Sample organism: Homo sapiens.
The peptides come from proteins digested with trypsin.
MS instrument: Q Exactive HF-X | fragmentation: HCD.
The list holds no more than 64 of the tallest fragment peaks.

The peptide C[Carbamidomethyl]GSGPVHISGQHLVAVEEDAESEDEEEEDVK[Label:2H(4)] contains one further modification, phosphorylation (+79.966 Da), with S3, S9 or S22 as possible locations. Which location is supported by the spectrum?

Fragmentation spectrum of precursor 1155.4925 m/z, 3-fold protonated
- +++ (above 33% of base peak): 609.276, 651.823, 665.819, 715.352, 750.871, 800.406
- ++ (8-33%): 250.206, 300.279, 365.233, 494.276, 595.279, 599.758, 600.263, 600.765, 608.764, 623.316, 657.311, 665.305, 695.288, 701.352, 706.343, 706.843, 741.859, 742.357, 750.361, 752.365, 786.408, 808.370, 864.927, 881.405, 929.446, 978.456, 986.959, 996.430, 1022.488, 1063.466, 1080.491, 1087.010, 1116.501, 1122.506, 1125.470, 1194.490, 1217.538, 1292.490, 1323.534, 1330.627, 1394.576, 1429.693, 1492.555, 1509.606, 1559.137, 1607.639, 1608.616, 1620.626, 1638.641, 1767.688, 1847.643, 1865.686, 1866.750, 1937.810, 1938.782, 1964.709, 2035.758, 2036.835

The modification is assigned to S22: C[Carbamidomethyl]GSGPVHISGQHLVAVEEDAES[Phospho]EDEEEEDVK[Label:2H(4)]. Take b13²⁺ at 665.819, b14²⁺ at 715.352 and b15²⁺ at 750.871: this evidence fits S22 and not S9. There is a fit between b13²⁺ at 665.819, b14²⁺ at 715.352 and b15²⁺ at 750.871 and S22, and none between b13²⁺ at 665.819, b14²⁺ at 715.352 and b15²⁺ at 750.871 and S3.

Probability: 99%
Assignments: y2 250.206, y3 365.233, y4 494.276, y5 623.316, y6 752.365, y7 881.405, y8 996.430, y9 1125.470, y10 1292.490, y12 1492.555, y15 1865.686, y16 1964.709, y17 2035.758, b7 695.288, b8 808.370, b11 1080.491, b12 1217.538, b12²⁺ 609.276, b13 1330.627, b13²⁺ 665.819, b14 1429.693, b14²⁺ 715.352, b15²⁺ 750.871, b16²⁺ 800.406, b17²⁺ 864.927, b18²⁺ 929.446, b19²⁺ 986.959, b20²⁺ 1022.488, b21²⁺ 1087.010, y10-H3PO4 1194.490, y11-H3PO4 1323.534, y12-H3PO4 1394.576, y13-H3PO4 1509.606, y14-H3PO4 1638.641, y15-H3PO4 1767.688, y15-H2O 1847.643, y16-H3PO4 1866.750, y17-H3PO4 1937.810, y18-H3PO4 2036.835, b11-NH3 1063.466, b12-H2O²⁺ 600.263, b12-NH3²⁺ 600.765, b13-NH3²⁺ 657.311, b14-H2O²⁺ 706.343, b14-NH3²⁺ 706.843, b15-H2O²⁺ 741.859, b15-NH3²⁺ 742.357, b19-NH3²⁺ 978.456, b29-H3PO4²⁺ 1559.137